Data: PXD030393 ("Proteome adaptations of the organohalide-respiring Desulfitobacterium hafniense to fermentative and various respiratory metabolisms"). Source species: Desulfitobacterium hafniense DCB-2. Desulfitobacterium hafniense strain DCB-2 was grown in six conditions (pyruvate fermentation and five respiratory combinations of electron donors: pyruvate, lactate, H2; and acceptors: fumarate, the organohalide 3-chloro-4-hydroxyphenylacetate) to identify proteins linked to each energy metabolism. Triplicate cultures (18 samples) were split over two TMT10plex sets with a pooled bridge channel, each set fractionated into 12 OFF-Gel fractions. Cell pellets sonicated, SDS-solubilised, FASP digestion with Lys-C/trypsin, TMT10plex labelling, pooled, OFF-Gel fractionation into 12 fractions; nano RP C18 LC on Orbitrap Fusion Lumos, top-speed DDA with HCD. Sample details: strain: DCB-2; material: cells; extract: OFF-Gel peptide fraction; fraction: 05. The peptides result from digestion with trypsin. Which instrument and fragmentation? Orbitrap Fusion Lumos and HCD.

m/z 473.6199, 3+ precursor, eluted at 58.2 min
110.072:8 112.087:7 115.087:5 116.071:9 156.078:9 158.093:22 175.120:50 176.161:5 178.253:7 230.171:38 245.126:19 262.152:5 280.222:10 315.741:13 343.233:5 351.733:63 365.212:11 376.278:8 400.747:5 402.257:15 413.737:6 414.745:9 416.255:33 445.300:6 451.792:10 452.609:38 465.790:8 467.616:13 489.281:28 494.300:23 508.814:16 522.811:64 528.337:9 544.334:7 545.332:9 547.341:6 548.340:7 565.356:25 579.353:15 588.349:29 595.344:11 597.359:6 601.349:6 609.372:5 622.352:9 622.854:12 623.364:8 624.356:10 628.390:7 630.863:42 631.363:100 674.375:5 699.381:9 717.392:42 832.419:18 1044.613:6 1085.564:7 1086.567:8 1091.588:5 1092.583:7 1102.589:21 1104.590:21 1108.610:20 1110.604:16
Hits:
#1 (tmt)-K(tmt)DEVGGLSR (99%)
Modifications: a TMT 6/10/11-plex tag on the N-terminus and a TMT 6/10/11-plex tag on K1; Chemical formula: C55[13C]8H109N15[15N]2O19; Theoretical neutral mass: 1417.8295 Da; Share of listed intensity explained: 46%; Backbone bonds with an ion: 8 of 8; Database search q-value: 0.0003; Protein's organism: Desulfitobacterium hafniense; Precursor neutral mass: 1417.838 Da
Explained peaks:
175.120	y_1+ +R
262.152	y_2+ +S
489.281	y_5+ +GGL
588.349	y_6+ +V
717.392	y_7+ +E
832.419	y_8+ +D
351.733	b_2++ +(tmt)-K(tmt)D
416.255	b_3++ +E
465.790	b_4++ +V
494.300	b_5++ +G
1044.613	b_6+ +G
522.811	b_6++
579.353	b_7++ +L
158.093	y_1-NH3+
245.126	y_2-NH3+
699.381	y_7-H2O+
467.616	prec-H2O+++
112.087	imm R-NH3
230.171	whole tag